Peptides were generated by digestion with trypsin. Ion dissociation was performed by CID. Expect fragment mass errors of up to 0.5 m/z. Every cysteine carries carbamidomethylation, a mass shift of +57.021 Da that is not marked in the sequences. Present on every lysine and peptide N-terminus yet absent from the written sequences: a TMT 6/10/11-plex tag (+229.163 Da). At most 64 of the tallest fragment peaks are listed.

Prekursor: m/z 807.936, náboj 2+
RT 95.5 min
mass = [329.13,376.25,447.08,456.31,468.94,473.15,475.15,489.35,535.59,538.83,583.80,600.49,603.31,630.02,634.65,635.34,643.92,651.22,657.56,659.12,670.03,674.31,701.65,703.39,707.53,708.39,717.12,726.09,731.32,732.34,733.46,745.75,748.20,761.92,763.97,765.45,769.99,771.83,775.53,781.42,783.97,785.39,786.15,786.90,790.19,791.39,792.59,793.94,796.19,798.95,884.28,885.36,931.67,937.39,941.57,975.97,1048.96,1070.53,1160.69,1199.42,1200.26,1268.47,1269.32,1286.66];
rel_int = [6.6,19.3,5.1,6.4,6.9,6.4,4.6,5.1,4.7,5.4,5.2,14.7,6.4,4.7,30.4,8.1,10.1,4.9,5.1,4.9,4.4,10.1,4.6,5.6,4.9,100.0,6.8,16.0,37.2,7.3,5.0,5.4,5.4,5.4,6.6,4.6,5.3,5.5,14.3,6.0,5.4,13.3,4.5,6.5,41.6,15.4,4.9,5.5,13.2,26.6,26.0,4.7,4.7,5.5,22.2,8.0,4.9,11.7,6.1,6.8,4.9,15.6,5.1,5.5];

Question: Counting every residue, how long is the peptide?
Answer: 11 residues.

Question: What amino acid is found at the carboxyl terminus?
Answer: Tyrosine, Y.

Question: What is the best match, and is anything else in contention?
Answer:
* LIFQPIEESFY 99%

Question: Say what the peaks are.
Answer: 329.13 y2 | 456.31 b2 | 603.31 b3 | 674.31 y5 | 703.39 a4 | 731.32 b4 | 732.34 b4+i | 798.95 precursor-H2O²⁺ | 884.28 y7 | 885.36 y7+i | 941.57 b6 | 1070.53 b7 | 1268.47 b9-H2O | 1269.32 b9-H2O+i | 1286.66 b9

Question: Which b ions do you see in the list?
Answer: b2, b3, b4, b6, b7 and b9.